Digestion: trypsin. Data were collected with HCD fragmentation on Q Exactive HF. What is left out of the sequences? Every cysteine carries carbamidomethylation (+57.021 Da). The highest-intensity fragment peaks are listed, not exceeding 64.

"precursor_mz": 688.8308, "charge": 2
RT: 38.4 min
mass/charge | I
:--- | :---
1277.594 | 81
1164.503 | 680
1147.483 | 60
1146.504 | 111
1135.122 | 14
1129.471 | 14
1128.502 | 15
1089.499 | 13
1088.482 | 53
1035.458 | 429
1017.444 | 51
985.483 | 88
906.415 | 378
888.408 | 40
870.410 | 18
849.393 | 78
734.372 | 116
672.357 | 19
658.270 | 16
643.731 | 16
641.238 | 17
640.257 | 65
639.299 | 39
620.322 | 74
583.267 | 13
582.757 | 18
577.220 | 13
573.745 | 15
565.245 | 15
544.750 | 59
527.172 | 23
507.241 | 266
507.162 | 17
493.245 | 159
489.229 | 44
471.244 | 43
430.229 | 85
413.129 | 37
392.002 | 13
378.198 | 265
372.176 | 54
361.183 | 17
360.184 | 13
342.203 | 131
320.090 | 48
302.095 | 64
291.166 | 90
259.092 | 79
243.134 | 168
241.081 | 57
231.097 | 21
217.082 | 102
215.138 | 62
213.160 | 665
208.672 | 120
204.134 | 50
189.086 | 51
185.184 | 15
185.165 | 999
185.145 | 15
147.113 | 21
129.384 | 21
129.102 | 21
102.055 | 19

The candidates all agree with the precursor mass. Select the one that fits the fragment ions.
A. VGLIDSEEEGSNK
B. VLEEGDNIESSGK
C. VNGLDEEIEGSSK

Choose B, VLEEGDNIESSGK.

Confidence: 99%
Matched peaks: 102.055 [imm. E] | 129.102 [y(1)-H2O] | 147.113 [y(1)] | 185.165 [a(2)] | 189.086 [int. ES-CO] | 204.134 [y(2)] | 213.160 [b(2)] | 215.138 [int. LE-CO] | 217.082 [int. ES] | 231.097 [int. EE-CO] | 241.081 [int. EE-H2O] | 243.134 [int. LE] | 259.092 [int. EE] | 291.166 [y(3)] | 342.203 [b(3)] | 360.184 [y(4)-H2O] | 372.176 [int. LEE] | 378.198 [y(4)] | 471.244 [b(4)] | 489.229 [y(5)-H2O] | 507.241 [y(5)] | 573.745 [y(11)-H2O++] | 582.757 [y(11)++] | 620.322 [y(6)] | 639.299 [y(12)++] | 734.372 [y(7)] | 849.393 [y(8)] | 888.408 [y(9)-H2O] | 906.415 [y(9)] | 1017.444 [y(10)-H2O] | 1035.458 [y(10)] | 1147.483 [y(11)-NH3] | 1164.503 [y(11)] | 1277.594 [y(12)]